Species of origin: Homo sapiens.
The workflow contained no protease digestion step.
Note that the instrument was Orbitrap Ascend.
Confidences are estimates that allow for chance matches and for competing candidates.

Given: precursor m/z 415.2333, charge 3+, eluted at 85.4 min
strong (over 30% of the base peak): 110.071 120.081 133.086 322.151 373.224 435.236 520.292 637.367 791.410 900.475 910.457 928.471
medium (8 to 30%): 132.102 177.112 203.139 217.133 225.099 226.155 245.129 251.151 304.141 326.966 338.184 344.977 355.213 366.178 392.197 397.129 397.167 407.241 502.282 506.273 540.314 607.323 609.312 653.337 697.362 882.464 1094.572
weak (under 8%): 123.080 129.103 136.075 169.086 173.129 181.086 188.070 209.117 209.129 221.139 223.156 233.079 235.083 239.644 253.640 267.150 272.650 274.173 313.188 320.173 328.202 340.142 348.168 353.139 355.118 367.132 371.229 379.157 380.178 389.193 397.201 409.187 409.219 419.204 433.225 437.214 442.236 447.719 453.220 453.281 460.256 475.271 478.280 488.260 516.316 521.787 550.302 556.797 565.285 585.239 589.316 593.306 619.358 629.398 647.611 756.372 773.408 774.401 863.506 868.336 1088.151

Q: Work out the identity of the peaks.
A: b4+ = 520.292 | b8+ = 928.471 | imm. F = 120.081 | y6+ = 637.367 | b8-H2O+ = 910.457 | b3+ = 373.224 | imm. H = 110.071 | a8+ = 900.475 | int. PSH = 322.151 | int. PSHI = 435.236 | b7+ = 791.410 | b2+ = 226.155 | b3-H2O+ = 355.213 | int. PSHIA = 506.273 | b5+ = 607.323 | int. PSH-H2O = 304.141 | y1+ = 132.102 | int. PF = 245.129 | int. PFF = 392.197 | int. PF-CO = 217.133 | int. SH = 225.099 | int. SHI = 338.184 | y2+ = 203.139 | int. HI = 251.151 | y5+ = 540.314 | b4-H2O+ = 502.282 | b10-H2O+ = 1094.572 | b10++ = 556.797 | int. HI-CO = 223.156 | y6-H2O+ = 619.358 | int. SHIA = 409.219 | b5-H2O+ = 589.316 | b2-NH3+ = 209.129 | y4+ = 453.281 | int. SHI-H2O = 320.173

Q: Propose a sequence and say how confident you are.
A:
* KPFFSPSHIAL: 0.99

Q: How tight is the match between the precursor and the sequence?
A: Calculation gives m/z 415.2326, hence an error of +1.6 ppm.